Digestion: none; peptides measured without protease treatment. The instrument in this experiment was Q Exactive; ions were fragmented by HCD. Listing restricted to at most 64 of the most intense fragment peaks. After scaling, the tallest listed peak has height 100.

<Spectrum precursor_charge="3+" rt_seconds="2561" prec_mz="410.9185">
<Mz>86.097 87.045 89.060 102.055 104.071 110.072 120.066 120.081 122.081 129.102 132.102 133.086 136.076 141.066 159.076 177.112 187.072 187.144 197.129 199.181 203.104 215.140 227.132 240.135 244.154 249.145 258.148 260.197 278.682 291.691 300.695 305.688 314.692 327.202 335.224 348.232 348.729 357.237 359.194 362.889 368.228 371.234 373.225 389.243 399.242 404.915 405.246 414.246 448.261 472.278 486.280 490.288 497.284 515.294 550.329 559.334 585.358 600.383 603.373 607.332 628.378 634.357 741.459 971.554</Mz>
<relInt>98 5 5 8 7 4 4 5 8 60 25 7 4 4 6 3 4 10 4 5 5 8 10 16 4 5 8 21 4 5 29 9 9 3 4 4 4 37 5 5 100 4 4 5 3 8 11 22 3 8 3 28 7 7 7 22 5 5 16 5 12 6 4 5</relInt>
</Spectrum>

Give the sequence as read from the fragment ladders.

Precursor neutral mass is 1229.734 Da (m/z 410.9185, charge state 3+).

y ions in order from the C-terminus, measured from water plus a proton (19.018):
y1 132.102: +113.084 = L/I
y2 260.197: +128.095 = K
y3 389.243: +129.046 = E
y4 490.288: +101.045 = T
y5 603.373: +113.085 = L/I
End of the y ladder to MH+: 627.37 = an unresolved gap

b fragments, read from the N-terminus, starting with one proton (1.007):
b 414.246: +413.239 = an unresolved gap
b 515.294: +101.048 = T
b 628.378: +113.084 = L/I
b 741.459: +113.081 = L/I
b 971.554: +230.095 = a gap that fits E + T, or M + V (order open)
End of the b ladder to MH+ - H2O: 241.18 = a gap that fits K + L/I (order open)

That gives (413.239 Da)TLLTEKL; these steps do not settle the rest. I and L are not distinguished.

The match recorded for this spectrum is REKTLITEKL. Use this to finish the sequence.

413.239: REK, 413.239 by calculation
Calculated mass 1229.734 Da; observed 1229.734 Da.

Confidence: 99%
Fragment annotation:
132.10 → y1 +L
260.20 → y2 +K
389.24 → y3 +E
490.29 → y4 +T
603.37 → y5 +I
414.25 → b3 +REK
515.29 → b4 +T
258.15 → b4 2+
628.38 → b5 +L
314.69 → b5 2+
741.46 → b6 +I
371.23 → b6 2+
971.55 → b8 +TE
486.28 → b8 2+
550.33 → b9 2+ +K
472.28 → y4-H2O
585.36 → y5-H2O
497.28 → b4-H2O
249.15 → b4-H2O 2+
305.69 → b5-H2O 2+
600.38 → a5
404.92 → precursor-H2O 3+
405.25 → precursor-NH3 3+
187.14 → internal-TL-CO
197.13 → internal-TL-H2O
215.14 → internal-TL
359.19 → internal-EKT
86.10 → immonium L/I
102.06 → immonium E